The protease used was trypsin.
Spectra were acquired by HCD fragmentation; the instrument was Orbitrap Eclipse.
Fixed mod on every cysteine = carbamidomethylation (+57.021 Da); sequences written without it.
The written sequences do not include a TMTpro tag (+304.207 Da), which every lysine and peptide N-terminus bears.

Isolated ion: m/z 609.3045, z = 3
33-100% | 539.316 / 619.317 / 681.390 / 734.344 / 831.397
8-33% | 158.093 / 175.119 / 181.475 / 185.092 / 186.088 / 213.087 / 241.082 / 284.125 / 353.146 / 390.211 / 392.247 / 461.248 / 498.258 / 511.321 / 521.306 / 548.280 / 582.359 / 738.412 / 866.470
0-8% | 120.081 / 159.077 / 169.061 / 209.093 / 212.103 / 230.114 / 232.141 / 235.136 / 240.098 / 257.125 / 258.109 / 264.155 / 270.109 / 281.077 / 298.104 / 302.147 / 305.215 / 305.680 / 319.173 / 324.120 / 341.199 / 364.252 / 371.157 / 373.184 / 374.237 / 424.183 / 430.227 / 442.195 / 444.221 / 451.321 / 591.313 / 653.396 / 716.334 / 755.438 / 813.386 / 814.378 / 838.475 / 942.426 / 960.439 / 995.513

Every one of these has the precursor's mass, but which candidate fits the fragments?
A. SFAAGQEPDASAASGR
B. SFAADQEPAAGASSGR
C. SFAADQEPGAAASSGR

Answer: A (SFAAGQEPDASAASGR). Matched b and y ions by option: 16 for A, 6 for B and 8 for C.

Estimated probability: 99%
Assigned peaks: 120.081 [F immonium], 158.093 [y1-NH3], 159.077 [internal AS], 175.119 [y1], 185.092 [internal PD-CO], 186.088 [internal GQ], 212.103 [internal ASA-H2O], 213.087 [internal PD], 230.114 [internal ASA], 232.141 [y2], 240.098 [internal QE-H2O], 257.125 [internal AGQ], 258.109 [internal QE], 284.125 [internal PDA], 302.147 [y3-NH3], 305.215 [intact tag], 319.173 [y3], 364.252 [a1], 371.157 [internal PDAS], 373.184 [y4-NH3], 390.211 [y4], 392.247 [b1], 442.195 [internal PDASA], 444.221 [y5-NH3], 461.248 [y5], 511.321 [a2], 521.306 [b2-H2O], 539.316 [b2], 548.280 [y6], 582.359 [a3], 619.317 [y7], 653.396 [a4], 681.390 [b4], 716.334 [y8-H2O], 734.344 [y8], 738.412 [b5], 813.386 [y9-H2O], 814.378 [y9-NH3], 831.397 [y9], 838.475 [a6], 866.470 [b6], 942.426 [y10-H2O], 960.439 [y10], 995.513 [b7]